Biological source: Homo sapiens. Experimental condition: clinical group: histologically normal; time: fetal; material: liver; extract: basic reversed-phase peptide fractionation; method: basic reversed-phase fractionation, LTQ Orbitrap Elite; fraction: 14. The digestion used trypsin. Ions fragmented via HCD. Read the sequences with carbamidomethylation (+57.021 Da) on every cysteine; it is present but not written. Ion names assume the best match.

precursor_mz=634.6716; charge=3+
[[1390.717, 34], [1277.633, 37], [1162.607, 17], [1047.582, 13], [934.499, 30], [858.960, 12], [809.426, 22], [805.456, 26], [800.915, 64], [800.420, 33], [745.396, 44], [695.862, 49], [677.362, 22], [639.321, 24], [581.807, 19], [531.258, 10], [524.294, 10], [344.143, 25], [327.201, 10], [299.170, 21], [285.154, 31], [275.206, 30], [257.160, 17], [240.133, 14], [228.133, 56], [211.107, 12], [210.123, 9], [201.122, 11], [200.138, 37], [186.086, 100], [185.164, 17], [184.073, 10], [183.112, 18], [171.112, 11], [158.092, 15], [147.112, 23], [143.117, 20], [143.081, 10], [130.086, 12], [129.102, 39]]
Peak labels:
147.112,y1 +K
275.206,y2 +K
677.362,y5 +CLE
805.456,y6 +K
934.499,y7 +E
1047.582,y8 +I
524.294,y8²⁺
1162.607,y9 +D
581.807,y9²⁺
1277.633,y10 +D
639.321,y10²⁺
1390.717,y11 +L
695.862,y11²⁺
745.396,y12²⁺ +V
809.426,y13²⁺ +Q
858.960,y14²⁺ +V
186.086,b2 +[Carbamyl]-AA
285.154,b3 +V
129.102,y1-H2O
130.086,y1-NH3
800.420,y13-H2O²⁺
800.915,y13-NH3²⁺
158.092,a2
257.160,a3
143.117,internal AV-CO
171.112,internal AV
200.138,internal VQ-CO
228.133,internal VQ
299.170,internal AVQ
327.201,internal VQV
344.143,internal LDD
531.258,internal IEKC
Best match: [Carbamyl]-AAVQVLDDIEKCLEKK
Posterior probability: 99%
Next best: none
Calculated monoisotopic mass: 1900.9928 Da
Matched intensity: 90%
Bonds covered: 12 of 15
From protein: Methylmalonyl-CoA mutase, mitochondrial (MMUT, P22033)
Taxon: Homo sapiens
Stretches of unproven order: A1-A2, C12-E14